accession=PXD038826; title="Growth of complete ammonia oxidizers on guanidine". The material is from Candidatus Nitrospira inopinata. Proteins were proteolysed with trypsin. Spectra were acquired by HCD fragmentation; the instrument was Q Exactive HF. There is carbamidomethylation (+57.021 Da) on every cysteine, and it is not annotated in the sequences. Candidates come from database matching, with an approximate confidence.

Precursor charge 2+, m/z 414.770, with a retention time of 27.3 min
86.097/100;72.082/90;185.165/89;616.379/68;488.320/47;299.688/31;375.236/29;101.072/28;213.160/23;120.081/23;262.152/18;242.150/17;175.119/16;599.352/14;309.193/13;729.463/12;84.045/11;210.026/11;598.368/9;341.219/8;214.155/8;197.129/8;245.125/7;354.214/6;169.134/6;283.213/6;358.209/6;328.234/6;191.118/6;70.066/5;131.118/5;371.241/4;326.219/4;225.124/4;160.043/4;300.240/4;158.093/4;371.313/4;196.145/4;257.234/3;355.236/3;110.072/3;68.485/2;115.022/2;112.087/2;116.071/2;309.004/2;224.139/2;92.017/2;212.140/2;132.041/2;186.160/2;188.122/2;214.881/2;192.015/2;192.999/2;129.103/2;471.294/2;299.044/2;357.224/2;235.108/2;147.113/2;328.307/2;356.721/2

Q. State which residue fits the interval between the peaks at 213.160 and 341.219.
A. Spacing 128.059 -> glutamine (Q), residue mass 128.059.

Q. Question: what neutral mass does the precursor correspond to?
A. Applying (m/z − 1.00728) × 2 yields 827.525 Da.

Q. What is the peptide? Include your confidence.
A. VLQILSR
Conf.: 0.99

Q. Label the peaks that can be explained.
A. Imm-L/I (86.097); Imm-V (72.082); a2 (185.165); y5 (616.379); y4 (488.320); y5-18(2+) (299.688); y3 (375.236); Imm-Q (101.072); b2 (213.160); y2 (262.152); LQ internal (242.150); y1 (175.119); y5-17 (599.352); y6 (729.463); Imm-Q-17 (84.045); y5-18 (598.368); b3 (341.219); LQ-28 internal (214.155); y2-17 (245.125); y3-17 (358.209); y1-17 (158.093); LQI internal (355.236); Imm-R-17 (112.087); y4-17 (471.294); y3-18 (357.224); y6-17(2+) (356.721)